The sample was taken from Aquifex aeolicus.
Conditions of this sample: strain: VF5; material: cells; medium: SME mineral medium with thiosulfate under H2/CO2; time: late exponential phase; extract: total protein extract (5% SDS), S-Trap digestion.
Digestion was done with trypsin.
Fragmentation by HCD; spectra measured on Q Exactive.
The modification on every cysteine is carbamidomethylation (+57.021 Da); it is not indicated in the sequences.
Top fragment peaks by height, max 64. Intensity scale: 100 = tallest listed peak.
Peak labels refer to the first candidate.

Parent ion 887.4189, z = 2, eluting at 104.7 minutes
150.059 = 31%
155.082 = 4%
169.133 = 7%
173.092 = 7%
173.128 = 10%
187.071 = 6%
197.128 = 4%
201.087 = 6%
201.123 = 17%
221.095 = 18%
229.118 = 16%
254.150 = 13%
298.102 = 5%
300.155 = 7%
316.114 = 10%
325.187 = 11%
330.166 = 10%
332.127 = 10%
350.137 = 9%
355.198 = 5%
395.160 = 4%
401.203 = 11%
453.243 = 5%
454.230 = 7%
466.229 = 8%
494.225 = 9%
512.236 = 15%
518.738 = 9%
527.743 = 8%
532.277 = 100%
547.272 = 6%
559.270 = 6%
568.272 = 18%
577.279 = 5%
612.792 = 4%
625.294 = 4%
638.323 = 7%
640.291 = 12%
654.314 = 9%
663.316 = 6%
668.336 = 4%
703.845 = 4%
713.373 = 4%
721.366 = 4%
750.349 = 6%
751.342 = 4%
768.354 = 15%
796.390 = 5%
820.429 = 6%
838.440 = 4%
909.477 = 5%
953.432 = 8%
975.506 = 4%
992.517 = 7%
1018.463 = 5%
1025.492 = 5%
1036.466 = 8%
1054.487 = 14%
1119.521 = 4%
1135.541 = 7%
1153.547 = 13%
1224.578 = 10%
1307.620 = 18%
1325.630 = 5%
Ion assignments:
y1 150.059
b2 187.071
y2 221.095
b3-H2O 298.102
int VEA 300.155
b3 316.114
int PVQ 325.187
int TVE 330.166
y3-H2O 332.127
y3 350.137
b4-H2O 395.160
int ATVE 401.203
int PVQQ 453.243
int EPVQ 454.230
b5-H2O 494.225
b5 512.236
int PVQQGQ 638.323
b6 640.291
b7-H2O 750.349
b7 768.354
b9 953.432
b10-H2O 1036.466
b10 1054.487
b11-H2O 1135.541
b11 1153.547
b12 1224.578
b13-H2O 1307.620
b13 1325.630
Suggested sequence: EGEPVQQGQTVATVEAM
Confidence: firm, 99%
Precursor mass error: -1.0 ppm
Matched intensity: 46%
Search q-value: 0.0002
Measured neutral mass: 1772.823 Da
Order not shown by the fragments: E1-G2, P4-V5, G8-Q9